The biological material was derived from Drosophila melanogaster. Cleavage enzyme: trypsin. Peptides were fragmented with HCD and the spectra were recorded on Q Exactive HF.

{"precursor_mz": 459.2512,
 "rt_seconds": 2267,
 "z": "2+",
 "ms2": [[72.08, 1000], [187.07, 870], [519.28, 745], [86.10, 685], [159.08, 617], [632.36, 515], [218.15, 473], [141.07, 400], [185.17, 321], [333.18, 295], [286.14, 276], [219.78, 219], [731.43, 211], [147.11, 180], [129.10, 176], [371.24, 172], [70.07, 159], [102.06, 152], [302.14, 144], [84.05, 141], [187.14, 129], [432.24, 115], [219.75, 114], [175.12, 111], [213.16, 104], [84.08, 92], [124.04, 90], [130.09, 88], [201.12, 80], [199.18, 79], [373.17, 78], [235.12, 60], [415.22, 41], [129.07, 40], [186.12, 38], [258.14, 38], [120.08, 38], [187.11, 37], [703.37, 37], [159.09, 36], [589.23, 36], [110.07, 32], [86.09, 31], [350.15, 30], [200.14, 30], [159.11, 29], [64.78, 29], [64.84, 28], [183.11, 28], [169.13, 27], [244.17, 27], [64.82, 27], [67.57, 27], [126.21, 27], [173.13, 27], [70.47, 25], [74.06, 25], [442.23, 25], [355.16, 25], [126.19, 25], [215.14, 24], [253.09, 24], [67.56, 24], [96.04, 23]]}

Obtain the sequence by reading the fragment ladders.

Taking the precursor at m/z 459.2512 with its charge of 2+, we get a neutral mass of 916.488 Da.

Stepping through the y ions from the C-terminus, beginning from water plus a proton (19.018):
y1 147.11: +128.09 = K
y2 218.15: +71.04 = A
y3 333.18: +115.03 = D
y4 432.24: +99.06 = V
y5 519.28: +87.04 = S
y6 632.36: +113.08 = L/I
y7 731.43: +99.07 = V
Intact peptide (MH+) less the final y ion: 186.07 = possibly W, or A + D, or E + G (order not shown)

Beginning at a proton (1.007), read the b ions from the N-terminus:
b ion 187.07: +186.06 = possibly W, or A + D, or E + G (order not shown)
b ion 286.14: +99.07 = V

Reading, N- to C-terminus: [186.06]VLSVDAK (unresolved stretches are given as masses). I and L are not distinguished.

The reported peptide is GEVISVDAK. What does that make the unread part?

The gap of 186.06 is GE, calculated 186.064.
Total: 916.487 Da calculated, 916.488 Da from the precursor.

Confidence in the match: confident
Identified fragments:
72.08 → Imm-V
84.05 → Imm-E-H2O
84.08 → Imm-K-NH3
86.10 → Imm-L/I
102.06 → Imm-E
129.10 → y1-H2O
130.09 → y1-NH3
147.11 → y1
159.08 → a2
159.11 → int(SV-CO)
185.17 → int(VI-CO)
187.07 → b2
187.11 → int(SV)
200.14 → y2-H2O
201.12 → y2-NH3
213.16 → int(VI)
218.15 → y2
258.14 → a3
286.14 → b3
302.14 → int(SVD)
333.18 → y3
373.17 → int(SVDA)
415.22 → y4-NH3
432.24 → y4
519.28 → y5
632.36 → y6
731.43 → y7